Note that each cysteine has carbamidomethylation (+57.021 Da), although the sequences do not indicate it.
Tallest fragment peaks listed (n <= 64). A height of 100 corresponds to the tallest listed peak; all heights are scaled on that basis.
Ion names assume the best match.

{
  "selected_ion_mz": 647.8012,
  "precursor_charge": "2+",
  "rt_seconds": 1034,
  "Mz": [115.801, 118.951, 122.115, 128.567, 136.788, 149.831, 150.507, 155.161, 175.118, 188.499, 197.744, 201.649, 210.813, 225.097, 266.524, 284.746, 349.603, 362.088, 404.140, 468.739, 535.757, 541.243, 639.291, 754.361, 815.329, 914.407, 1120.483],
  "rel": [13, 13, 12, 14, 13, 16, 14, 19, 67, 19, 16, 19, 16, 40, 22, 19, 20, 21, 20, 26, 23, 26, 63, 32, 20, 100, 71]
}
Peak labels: y1 = 175.118, y4 = 541.243, y7 = 914.407, y8^2 = 535.757, b2 = 225.097, b6 = 754.361, b9 = 1120.483, precursor-NH3^2 = 639.291
Match: SHRPFEHNDR
Estimated confidence: high, 90%
Molecular formula: C54H79N21O17; Precursor mass error: -6.5 ppm; Share of listed intensity explained: 56%; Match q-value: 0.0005

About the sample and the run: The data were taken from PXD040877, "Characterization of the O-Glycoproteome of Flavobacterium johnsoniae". Taxonomy: Flavobacterium johnsoniae UW101. Sample details: strain: UW101; material: soluble fraction; extract: SDS-PAGE gel bands, trypsin digest. The proteins had been digested by trypsin. Acquired on Orbitrap Fusion Lumos.